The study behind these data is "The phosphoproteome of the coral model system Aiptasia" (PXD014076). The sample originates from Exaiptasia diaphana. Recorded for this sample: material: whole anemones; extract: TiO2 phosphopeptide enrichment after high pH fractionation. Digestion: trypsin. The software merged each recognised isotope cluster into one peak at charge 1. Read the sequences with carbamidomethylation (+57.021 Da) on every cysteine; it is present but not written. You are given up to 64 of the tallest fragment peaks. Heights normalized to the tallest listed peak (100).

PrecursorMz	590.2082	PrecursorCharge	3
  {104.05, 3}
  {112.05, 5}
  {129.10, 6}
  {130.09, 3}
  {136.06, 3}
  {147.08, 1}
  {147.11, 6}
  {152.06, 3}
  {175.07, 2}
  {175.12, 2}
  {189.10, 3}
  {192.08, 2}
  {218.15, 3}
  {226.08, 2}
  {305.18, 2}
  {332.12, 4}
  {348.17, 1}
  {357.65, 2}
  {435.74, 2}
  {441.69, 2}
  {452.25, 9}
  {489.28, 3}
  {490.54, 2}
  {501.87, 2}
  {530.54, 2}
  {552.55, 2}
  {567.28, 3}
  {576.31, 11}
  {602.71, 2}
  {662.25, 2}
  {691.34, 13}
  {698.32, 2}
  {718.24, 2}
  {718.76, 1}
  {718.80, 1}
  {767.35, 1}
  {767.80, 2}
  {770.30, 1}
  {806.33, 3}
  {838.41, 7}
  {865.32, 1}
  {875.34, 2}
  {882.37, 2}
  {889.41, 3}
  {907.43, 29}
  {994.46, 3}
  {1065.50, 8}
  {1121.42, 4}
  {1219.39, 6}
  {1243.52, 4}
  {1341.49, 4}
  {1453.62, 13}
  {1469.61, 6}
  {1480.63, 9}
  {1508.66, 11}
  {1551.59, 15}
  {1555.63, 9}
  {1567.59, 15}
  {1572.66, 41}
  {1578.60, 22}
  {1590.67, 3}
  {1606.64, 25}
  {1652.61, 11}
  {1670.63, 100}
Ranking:
1) M[+15.9949]S[+79.9663]LHSHDS[+79.9663]MDFSAK: weak, 60%
2) M[+15.9949]SLHS[+79.9663]HDS[+79.9663]MDFSAK: very weak, 30%
Fragment ions under the best match: 147.11 [y1] | 218.15 [y2] | 305.18 [y3] | 452.25 [y4] | 567.28 [y5] | 698.32 [y6] | 865.32 [y7] | 602.71 [y10^2+] | 1341.49 [y11] | 129.10 [y1-18] | 130.09 [y1-17] | 767.35 [y7-98] | 882.37 [y8-98] | 441.69 [y8-98^2+] | 1243.52 [y11-98] | 662.25 [y11-18^2+] | 718.80 [y12-18^2+] | 806.33 [b7-98] | 1219.39 [b10-98] | 104.05 [Imm-M]